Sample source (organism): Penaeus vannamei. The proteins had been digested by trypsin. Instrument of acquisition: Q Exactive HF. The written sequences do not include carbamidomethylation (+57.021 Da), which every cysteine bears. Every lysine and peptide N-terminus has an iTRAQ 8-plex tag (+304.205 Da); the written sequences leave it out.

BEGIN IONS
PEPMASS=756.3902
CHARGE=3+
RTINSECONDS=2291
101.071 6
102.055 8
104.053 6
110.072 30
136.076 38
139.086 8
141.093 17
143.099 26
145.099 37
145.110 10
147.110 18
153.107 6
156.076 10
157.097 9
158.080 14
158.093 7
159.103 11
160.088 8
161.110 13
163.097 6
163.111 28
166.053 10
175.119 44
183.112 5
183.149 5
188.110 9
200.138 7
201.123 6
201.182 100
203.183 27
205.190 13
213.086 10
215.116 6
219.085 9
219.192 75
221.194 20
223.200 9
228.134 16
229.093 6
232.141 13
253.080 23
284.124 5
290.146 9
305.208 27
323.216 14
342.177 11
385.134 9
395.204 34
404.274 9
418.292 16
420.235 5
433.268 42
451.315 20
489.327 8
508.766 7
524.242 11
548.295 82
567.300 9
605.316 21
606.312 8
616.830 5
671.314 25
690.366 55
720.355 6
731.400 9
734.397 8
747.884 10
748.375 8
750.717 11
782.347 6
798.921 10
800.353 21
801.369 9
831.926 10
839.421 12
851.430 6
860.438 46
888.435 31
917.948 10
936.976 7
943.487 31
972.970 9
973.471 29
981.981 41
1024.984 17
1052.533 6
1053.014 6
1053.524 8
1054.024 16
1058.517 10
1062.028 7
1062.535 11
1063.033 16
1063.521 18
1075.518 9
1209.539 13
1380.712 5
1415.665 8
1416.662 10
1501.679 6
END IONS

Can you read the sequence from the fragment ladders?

Precursor (3+) at m/z 756.3902: neutral mass 2266.149 Da.

Here is the y series, read from the C-terminus and starting from water plus a proton (19.018):
y1 175.119: +156.101 = R
y2 232.141: +57.022 = G
y3 395.204: +163.063 = Y
y4 524.242: +129.038 = E
y5 671.314: +147.072 = F
y6 800.353: +129.039 = E
Mass difference, last y ion to MH+: 1466.80 = a gap (residues unknown)

Stepping through the b ions from the N-terminus, beginning from a proton (1.007):
b1 433.268: +432.261 = Q with the terminal +304.21
b2 548.295: +115.027 = D
b3 605.316: +57.021 = G
b? 888.435: +283.119 = perhaps P + W (order unknown)

b 888.435 plus y 800.353 differs from the neutral mass plus two protons by 579.38 = perhaps F + K(+304.21) (order unknown)

These singly charged ions give only part of the sequence: QDG[283.119][579.38]EFEYGR.

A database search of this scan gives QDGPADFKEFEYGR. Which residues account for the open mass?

- PAD: calculated 283.117, observed 283.119
- FK(itraq8): calculated 579.369, observed 579.38
The peptide's calculated mass is 2266.148 Da.

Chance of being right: 99%
Fragment annotation: 101.071 Imm-Q | 102.055 Imm-E | 136.076 Imm-Y | 158.093 y1-NH3 | 175.119 y1 | 215.116 y2-NH3 | 232.141 y2 | 284.124 PAD internal | 395.204 y3 | 433.268 b1 | 524.242 y4 | 548.295 b2 | 605.316 b3 | 616.830 y7++ | 671.314 y5 | 690.366 y8++ | 734.397 b8++ | 747.884 y9++ | 750.717 parent-NH3+++ | 782.347 y6-H2O | 798.921 b9++ | 800.353 y6 | 831.926 y11++ | 851.430 y12-H2O++ | 860.438 y12++ | 888.435 b6 | 917.948 y13++ | 936.976 b11++